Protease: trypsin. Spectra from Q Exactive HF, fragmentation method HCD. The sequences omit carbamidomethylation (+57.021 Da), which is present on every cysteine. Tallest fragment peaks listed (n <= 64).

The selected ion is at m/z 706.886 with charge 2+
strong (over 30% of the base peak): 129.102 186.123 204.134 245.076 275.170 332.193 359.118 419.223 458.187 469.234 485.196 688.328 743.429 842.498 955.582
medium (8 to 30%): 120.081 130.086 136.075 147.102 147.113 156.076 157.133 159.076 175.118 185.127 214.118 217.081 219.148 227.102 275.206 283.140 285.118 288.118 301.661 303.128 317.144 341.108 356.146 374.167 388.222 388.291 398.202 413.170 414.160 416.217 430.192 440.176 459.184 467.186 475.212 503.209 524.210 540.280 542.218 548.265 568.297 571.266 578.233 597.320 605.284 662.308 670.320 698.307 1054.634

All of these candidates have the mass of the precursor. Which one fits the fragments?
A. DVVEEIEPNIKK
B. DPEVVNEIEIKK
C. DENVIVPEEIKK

Final answer: C, DENVIVPEEIKK.

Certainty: very strong, 99%
Explained peaks:
y1: 147.113
y2: 275.206
y3: 388.291
y6: 743.429
y7: 842.498
y8: 955.582
y9: 1054.634
b2: 245.076
b3: 359.118
b4: 458.187
b5: 571.266
y1-H2O: 129.102
y1-NH3: 130.086
b3-H2O: 341.108
b4-H2O: 440.176
a2: 217.081
a4: 430.192
internal PEE: 356.146
internal PEEIK: 597.320